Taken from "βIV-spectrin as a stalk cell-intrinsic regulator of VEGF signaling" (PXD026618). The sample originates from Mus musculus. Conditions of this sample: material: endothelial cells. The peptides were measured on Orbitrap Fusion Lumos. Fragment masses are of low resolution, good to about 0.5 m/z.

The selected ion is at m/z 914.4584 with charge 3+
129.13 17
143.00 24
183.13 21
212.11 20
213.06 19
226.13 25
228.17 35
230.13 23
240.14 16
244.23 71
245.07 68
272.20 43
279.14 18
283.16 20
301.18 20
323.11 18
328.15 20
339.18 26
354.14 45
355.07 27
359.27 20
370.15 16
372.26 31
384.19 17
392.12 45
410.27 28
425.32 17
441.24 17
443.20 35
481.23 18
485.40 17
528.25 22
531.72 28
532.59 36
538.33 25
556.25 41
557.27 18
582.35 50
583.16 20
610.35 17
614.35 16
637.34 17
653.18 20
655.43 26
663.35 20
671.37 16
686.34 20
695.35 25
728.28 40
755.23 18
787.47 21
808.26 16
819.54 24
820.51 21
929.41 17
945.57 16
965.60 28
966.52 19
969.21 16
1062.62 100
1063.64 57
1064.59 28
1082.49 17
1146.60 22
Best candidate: no confident match